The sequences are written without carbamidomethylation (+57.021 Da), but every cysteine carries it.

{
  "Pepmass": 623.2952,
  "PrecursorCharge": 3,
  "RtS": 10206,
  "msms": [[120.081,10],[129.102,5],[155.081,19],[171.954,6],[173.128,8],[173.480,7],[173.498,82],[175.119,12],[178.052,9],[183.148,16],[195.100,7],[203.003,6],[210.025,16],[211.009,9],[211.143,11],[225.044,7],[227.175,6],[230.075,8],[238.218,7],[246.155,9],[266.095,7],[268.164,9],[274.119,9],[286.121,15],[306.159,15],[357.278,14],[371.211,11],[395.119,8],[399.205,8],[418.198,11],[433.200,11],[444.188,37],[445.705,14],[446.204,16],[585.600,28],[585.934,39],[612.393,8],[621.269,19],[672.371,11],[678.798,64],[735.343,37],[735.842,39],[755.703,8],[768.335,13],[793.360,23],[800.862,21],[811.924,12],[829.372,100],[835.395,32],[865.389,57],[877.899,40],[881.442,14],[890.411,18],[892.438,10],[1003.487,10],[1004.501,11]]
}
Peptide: LPGMIGSLPDPFGEEMR + a sodium ion in place of a proton (+21.982 Da) (site open)
Estimated confidence: probable
Other candidates: none found
Taxon: Mus musculus | Observed mass: 1866.864 Da
Ion assignments: y1 175.119; y2 306.159; y5 621.269; y6 768.335; y7 865.389; y7^2 433.200; y12^2 678.798; y13^2 735.343; y14^2 800.862; y15^2 829.372; y16^2 877.899; y16^3 585.600; b2 211.143; b3 268.164; b4 399.205; b10 1003.487; a2 183.148; a4 371.211; int PG 155.081; int PGM 286.121; immonium F 120.081; y16^3 iso1 585.934; y13^2 iso1 735.842

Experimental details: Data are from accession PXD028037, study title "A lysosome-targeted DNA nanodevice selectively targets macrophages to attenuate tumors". The specimen is from Mus musculus. The study asks why tumor-associated macrophages cross-present antigens poorly, linking this to hyperactive lysosomal cysteine protease activity, and tests a lysosome-targeted DNA nanodevice (E64-DNA) that inhibits these proteases in mouse tumor models. Proteomics compared whole-cell lysates of M1 and M2 bone marrow-derived macrophages and sorted M1-like and M2-like tumor-associated macrophages. Digestion of the proteins employed trypsin. Instrument: Orbitrap Fusion Lumos, HCD.